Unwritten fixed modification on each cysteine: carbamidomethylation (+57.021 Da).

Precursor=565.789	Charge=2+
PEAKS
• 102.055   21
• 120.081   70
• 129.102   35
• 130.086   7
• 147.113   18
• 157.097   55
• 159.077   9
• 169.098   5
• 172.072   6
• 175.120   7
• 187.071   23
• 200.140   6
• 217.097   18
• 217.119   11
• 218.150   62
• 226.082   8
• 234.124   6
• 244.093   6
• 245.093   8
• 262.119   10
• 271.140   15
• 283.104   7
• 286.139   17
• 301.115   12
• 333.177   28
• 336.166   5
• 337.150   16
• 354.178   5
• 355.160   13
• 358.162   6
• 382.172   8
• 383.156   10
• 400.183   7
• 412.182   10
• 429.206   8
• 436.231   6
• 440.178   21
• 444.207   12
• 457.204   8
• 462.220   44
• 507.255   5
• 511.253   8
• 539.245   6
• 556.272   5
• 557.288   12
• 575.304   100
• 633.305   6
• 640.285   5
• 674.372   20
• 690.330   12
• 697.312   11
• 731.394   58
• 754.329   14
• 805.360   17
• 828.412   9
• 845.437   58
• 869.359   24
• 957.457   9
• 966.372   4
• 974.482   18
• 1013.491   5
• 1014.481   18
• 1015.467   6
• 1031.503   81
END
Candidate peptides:
#1 VGENGVIEDAK, probability 99%
Formula: C47H79N13O19
Explained intensity: 74%
From protein: Iron-sulfur cluster assembly scaffold protein IscU (iscU, A0AAW9CWX8)
Observed mass: 1129.563 Da
Peak identities: 102.055 (imm. E) | 129.102 (a2) | 130.086 (y1-NH3) | 147.113 (y1) | 157.097 (b2) | 159.077 (int. GE-CO) | 172.072 (int. NG) | 187.071 (int. GE) | 200.140 (y2-H2O) | 218.150 (y2) | 226.082 (int. EN-H2O) | 244.093 (int. EN) | 271.140 (int. NGV) | 283.104 (int. GEN-H2O) | 286.139 (b3) | 301.115 (int. GEN) | 333.177 (y3) | 358.162 (int. IED) | 382.172 (b4-H2O) | 383.156 (b4-NH3) | 400.183 (b4) | 429.206 (a5) | 440.178 (b5-NH3) | 444.207 (y4-H2O) | 457.204 (b5) | 462.220 (y4) | 539.245 (b6-NH3) | 556.272 (b6) | 557.288 (y5-H2O) | 575.304 (y5) | 674.372 (y6) | 731.394 (y7) | 828.412 (y8-NH3) | 845.437 (y8) | 957.457 (y9-NH3) | 974.482 (y9) | 1013.491 (y10-H2O) | 1014.481 (y10-NH3) | 1031.503 (y10)

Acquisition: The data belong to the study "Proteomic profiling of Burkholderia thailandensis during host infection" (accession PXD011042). Species in the dataset: Homo sapiens and Burkholderia thailandensis. The sample: extract: total lysate (input); fraction: gel band 10. Digestion protease: trypsin. Instrument = Q Exactive.